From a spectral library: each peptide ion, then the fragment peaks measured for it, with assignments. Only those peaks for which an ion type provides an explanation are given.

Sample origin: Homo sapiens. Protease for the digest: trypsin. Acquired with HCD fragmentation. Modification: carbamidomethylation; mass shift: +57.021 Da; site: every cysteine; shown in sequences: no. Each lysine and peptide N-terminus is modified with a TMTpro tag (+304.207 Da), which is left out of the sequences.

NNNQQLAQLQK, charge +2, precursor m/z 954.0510
305.215 41 cleaved tag
313.187 8 int. QLA
391.263 9 a1
419.258 39 b1
451.320 85 y1
505.305 8 a2
533.299 27 b2
561.367 8 y2-H2O
562.351 18 y2-NH3
579.379 65 y2
619.345 11 a3
647.342 48 b3
692.462 66 y3
747.407 24 a4
758.374 10 b4-NH3
775.400 69 b4
802.510 6 y4-H2O
803.493 20 y4-NH3
820.520 49 y4
874.533 6 y5-NH3
875.462 18 a5
886.431 26 b5-NH3
891.556 69 y5
903.458 100 b5
945.539 31 parent-NH3 2+
988.545 24 a6
999.516 23 b6-NH3
1004.641 34 y6
1016.542 84 b6
1070.553 22 b7-NH3
1087.579 70 b7
1115.671 12 y7-NH3
1132.695 14 y7
1187.642 8 a8
1198.611 21 b8-NH3
1215.638 54 b8
1243.734 6 y8-NH3
1260.758 8 y8
1311.692 9 b9-NH3
1328.719 28 b9
1439.755 7 b10-NH3
1456.783 11 b10
Match confidence: 0.99

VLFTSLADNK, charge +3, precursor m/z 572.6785
120.081 100 imm F
159.076 5 int. AD-CO
173.128 8 int. SL-CO
187.071 4 int. AD
201.123 5 int. SL
305.215 26 cleaved tag
376.289 7 a1
404.284 35 b1
451.321 39 y1
517.367 65 b2
565.362 19 y2
662.383 4 y3-H2O
663.363 4 y3-NH3
664.434 29 b3
680.389 24 y3
747.472 11 b4-H2O
751.428 15 y4
765.482 10 b4
834.503 22 b5-H2O
852.516 14 b5
Match confidence: 0.99

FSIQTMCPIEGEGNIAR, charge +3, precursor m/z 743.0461
120.081 37 imm F
158.092 8 y1-NH3
175.119 36 y1
183.149 53 int. PI-CO
211.144 15 int. PI
212.103 23 int. QT-H2O
230.113 7 int. QT
246.156 9 y2
305.215 7 cleaved tag
340.186 9 int. PIE
371.174 12 int. CPI
452.283 22 b1
530.303 26 y5
539.315 71 b2
624.404 16 a3
652.399 75 b3
716.366 67 y7
752.460 6 a4
780.457 61 b4
827.401 11 y8-H2O
845.408 60 y8
863.494 29 b5-H2O
881.506 39 b5
958.490 18 y9
994.528 6 b6-H2O
1012.542 10 b6
1038.529 7 y10-NH3
1055.545 96 y10
1056.548 100 y10 iso1
1215.576 17 y11
Match confidence: 0.99

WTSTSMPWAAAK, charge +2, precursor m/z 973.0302
159.091 7 imm W
256.145 5 int. PW-CO
284.139 13 int. PW
305.215 36 cleaved tag
355.176 18 int. PWA
426.213 11 int. PWAA
451.321 61 y1
463.300 36 a1
491.295 55 b1
497.249 6 int. PWAAA
522.358 52 y2
564.348 5 a2
592.341 29 b2
593.395 53 y3
651.383 4 a3
661.364 8 b3-H2O
664.432 35 y4
679.373 21 b3
752.424 8 a4
762.413 14 b4-H2O
780.422 30 b4
839.458 15 a5
849.442 32 b5-H2O
850.516 6 y5
867.453 82 b5
947.563 100 y6
970.498 21 a6
980.483 38 b6-H2O
998.493 66 b6
1078.609 10 y7
1095.549 5 b7
1165.632 8 y8
1253.624 11 a8
1266.684 6 y9
1281.627 13 b8
1352.659 14 b9
1423.702 6 b10
1454.765 7 y11
1494.730 4 b11
Match confidence: 0.99